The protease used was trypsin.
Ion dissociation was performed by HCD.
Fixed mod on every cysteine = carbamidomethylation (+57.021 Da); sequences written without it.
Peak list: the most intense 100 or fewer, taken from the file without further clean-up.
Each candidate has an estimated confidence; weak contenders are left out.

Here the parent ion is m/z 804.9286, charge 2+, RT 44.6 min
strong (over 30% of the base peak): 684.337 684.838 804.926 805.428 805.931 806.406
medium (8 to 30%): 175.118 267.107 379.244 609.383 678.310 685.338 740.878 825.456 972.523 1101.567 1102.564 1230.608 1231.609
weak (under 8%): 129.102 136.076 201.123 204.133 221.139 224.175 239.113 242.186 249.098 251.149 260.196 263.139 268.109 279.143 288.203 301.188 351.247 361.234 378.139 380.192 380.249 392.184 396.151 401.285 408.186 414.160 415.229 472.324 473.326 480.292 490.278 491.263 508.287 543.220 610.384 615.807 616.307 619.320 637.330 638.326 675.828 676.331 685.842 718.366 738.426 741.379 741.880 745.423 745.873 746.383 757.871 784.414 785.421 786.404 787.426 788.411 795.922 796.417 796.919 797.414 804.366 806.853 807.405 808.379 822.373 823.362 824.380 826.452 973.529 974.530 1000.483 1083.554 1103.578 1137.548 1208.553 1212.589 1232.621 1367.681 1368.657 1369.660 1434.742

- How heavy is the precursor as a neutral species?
  Neutral mass: 1607.843 Da; formula: (m/z − 1.00728) × 2.

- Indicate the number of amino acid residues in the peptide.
  13 residues.

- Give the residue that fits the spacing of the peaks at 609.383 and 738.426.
  The interval measures 129.043 and matches glutamate (E), residue mass 129.043.

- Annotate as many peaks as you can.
  prec 2+: 804.926
prec 2+ M+1: 805.428
y11 2+: 684.337
prec 2+ M+2: 805.931
y11 2+ M+1: 684.838
y10: 1230.608
y9: 1101.567
y11 2+ M+2: 685.338
y8: 972.523
y10 M+1: 1231.609
y9 M+1: 1102.564
y7: 825.456
int HE: 267.107
y12 2+: 740.878
b3: 379.244
y5: 609.383
y1: 175.118
y12 2+ M+1: 741.379
y8 M+1: 973.529
prec-NH3 2+ M+1: 796.919
y11: 1367.681
prec-NH3 2+: 796.417
b3-H2O: 361.234
b4: 508.287
y4: 472.324
y7 M+1: 826.452
y12 2+ M+2: 741.880
y10 M+2: 1232.621
y3: 401.285
int HE-CO: 239.113
prec-H2O 2+: 795.922
int IH: 251.149
y9 M+2: 1103.578
y11-NH3 2+: 675.828
b5: 637.330
y10 2+: 615.807
y6: 738.426
int HEE-H2O: 378.139
y5 M+1: 610.384
b12: 1434.742
y11 2+ M+3: 685.842
b2-H2O: 224.175
prec-NH3 2+ M+2: 797.414
int HEEF: 543.220
y9-H2O: 1083.554
int HEE: 396.151
int IHE: 380.192
int HE-H2O: 249.098
y8 M+2: 974.530
y2: 288.203
int HE M+1: 268.109
b2: 242.186
a3: 351.247
y10 2+ M+1: 616.307
b5-H2O: 619.320
y10-H2O: 1212.589
b4-NH3: 491.263
b4-H2O: 490.278
y4 M+1: 473.326
y11-NH3 2+ M+1: 676.331
a4: 480.292
b3 M+1: 380.249

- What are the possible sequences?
  #1 KIHEEFSEHALLR (confidence 99%)